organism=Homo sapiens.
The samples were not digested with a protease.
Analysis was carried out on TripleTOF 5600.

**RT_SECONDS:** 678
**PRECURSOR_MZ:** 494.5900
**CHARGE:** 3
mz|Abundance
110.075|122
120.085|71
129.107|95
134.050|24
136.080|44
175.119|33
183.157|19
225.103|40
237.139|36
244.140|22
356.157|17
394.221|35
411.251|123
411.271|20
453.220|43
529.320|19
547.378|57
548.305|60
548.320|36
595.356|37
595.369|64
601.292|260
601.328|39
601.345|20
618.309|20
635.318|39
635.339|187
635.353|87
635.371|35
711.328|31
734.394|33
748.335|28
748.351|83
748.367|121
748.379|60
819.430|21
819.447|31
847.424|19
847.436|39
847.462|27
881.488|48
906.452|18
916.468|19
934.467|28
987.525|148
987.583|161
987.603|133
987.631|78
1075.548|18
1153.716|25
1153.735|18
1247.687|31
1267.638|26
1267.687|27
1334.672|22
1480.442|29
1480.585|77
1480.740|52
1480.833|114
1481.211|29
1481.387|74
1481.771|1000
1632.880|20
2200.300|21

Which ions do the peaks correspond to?
* 175.119 = y1 +R
* 411.251 = y3 +HV
* 548.305 = y4 +H
* 635.339 = y5 +S
* 734.394 = y6 +V
* 881.488 = y7 +F
* 244.140 = b2 +SR
* 601.292 = b5 +ELD
* 748.367 = b6 +F
* 847.436 = b7 +V
* 934.467 = b8 +S
* 394.221 = y3-NH3
* 618.309 = y5-NH3
* 356.157 = b3-NH3
* 916.468 = b8-H2O
* 819.430 = a7
* 1481.771 = prec

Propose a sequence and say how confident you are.
SRELDFVSHHVR - 0.99